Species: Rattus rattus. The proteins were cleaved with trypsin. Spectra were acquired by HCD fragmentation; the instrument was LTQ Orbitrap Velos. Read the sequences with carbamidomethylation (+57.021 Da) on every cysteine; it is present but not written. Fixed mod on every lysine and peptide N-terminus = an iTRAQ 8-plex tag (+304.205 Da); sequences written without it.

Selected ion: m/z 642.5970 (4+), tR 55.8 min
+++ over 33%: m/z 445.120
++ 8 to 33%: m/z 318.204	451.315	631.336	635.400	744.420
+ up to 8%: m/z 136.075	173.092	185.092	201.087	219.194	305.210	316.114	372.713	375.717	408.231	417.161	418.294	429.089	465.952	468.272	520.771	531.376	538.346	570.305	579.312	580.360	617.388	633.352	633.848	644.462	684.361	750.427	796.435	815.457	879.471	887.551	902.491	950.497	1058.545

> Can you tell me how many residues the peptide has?
The peptide is 18 residues long.

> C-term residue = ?
The residue is lysine (K).

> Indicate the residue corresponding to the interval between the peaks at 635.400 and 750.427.
For a gap of 115.027, the match is aspartate (D), with residue mass 115.027.

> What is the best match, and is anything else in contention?
YYIASSSVLDITAEDPSK, 0.99

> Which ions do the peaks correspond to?
136.075 → immonium Y
173.092 → int. TA
185.092 → int. PS
201.087 → int. AE
305.210 → whole tag
316.114 → int. AED
318.204 → y3(2+)
375.717 → y4(2+)
417.161 → int. TAED
451.315 → y1
468.272 → b1
538.346 → y2
617.388 → y3-18
631.336 → b2
635.400 → y3
744.420 → b3
750.427 → y4
815.457 → b4
879.471 → y5
902.491 → b5
950.497 → y6
1058.545 → b7-18

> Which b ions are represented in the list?
b1, b2, b3, b4 and b5.

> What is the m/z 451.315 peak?
Ion: y1. m/z: 451.315. Corresponds to the last residue (K), charge 1+.

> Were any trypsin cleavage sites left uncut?
Missed sites: 0.